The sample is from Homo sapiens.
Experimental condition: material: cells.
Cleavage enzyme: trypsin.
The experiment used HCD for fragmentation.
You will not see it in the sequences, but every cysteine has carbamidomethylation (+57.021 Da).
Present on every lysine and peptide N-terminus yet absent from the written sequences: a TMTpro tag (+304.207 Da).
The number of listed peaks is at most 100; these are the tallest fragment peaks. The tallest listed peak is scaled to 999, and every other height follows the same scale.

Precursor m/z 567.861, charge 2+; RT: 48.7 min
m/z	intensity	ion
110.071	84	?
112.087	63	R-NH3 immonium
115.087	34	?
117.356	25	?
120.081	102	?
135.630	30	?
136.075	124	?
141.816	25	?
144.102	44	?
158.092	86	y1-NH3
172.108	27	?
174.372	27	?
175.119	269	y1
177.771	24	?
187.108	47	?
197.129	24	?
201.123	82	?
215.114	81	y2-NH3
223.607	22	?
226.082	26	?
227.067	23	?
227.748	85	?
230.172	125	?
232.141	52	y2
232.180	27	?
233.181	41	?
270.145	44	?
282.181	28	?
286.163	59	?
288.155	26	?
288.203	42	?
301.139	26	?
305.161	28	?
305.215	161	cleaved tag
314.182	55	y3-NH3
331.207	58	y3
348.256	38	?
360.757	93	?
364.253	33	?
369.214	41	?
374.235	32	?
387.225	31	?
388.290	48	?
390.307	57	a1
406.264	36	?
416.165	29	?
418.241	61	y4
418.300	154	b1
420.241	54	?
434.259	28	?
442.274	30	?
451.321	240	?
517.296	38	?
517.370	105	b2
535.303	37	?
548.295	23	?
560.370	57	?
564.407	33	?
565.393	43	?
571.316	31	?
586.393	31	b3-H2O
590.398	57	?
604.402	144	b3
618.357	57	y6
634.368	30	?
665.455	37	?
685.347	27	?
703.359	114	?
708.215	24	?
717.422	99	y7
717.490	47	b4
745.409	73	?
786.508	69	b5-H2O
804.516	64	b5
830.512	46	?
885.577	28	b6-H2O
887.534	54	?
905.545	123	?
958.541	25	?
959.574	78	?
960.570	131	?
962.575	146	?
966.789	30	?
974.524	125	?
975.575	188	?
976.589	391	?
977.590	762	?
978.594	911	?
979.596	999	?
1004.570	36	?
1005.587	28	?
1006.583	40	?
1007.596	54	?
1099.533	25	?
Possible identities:
1. LVSISVGR - 0.99
Modified residues: only the fixed ones
Calculated monoisotopic mass: 1133.7093 Da
Intensity explained: 20%
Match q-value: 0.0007
Protein match: Sushi domain-containing protein 5 (SUSD5, O60279)
Neutral mass: 1133.707 Da
Stretches of unproven order: none